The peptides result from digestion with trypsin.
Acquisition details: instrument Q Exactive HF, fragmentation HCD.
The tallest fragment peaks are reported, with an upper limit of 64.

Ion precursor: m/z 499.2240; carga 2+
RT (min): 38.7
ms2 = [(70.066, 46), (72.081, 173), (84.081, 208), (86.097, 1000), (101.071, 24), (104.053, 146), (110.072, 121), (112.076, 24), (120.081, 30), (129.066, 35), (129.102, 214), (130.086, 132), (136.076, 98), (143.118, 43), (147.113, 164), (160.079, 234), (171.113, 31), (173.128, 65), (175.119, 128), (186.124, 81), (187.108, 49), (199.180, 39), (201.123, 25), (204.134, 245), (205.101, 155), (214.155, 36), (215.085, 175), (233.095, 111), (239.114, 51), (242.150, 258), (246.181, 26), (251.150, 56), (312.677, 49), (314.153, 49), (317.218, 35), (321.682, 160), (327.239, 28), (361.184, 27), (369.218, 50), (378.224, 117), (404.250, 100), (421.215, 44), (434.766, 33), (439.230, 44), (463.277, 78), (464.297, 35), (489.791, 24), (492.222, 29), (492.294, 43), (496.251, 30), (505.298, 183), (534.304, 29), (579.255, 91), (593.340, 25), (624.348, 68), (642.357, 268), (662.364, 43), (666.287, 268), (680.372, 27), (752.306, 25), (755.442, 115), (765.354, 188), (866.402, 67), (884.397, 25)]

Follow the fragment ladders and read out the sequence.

The 2+ precursor ion, m/z 499.2240, has neutral mass 996.433 Da.

Reading from the C-terminal end, the y series starts at water plus a proton (19.018):
y1 175.119: +156.101 = R
y ion 361.184: +186.065 = a gap that could be W, or A + D, or E + G
y ion 492.222: +131.038 = M
y ion 579.255: +87.033 = S
y ion 666.287: +87.032 = S
y ion 765.354: +99.067 = V
y ion 866.402: +101.048 = T
Subtracting the last y ion from MH+: 131.04 = M

That gives MTVSSM<186.065>R; these steps do not settle the rest.

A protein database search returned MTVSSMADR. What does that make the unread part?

186.065: AD, 186.064 by calculation
Peptide mass: 996.437 Da (calculated).

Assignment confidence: 0.99
Matched peaks: imm. V at 72.081, imm. M at 104.053, y1+ at 175.119, a2+ at 205.101, b2-H2O+ at 215.085, b2+ at 233.095, b3-H2O+ at 314.153, y3+ at 361.184, y4+ at 492.222, y5+ at 579.255, y6+ at 666.287, y7+ at 765.354, y8+ at 866.402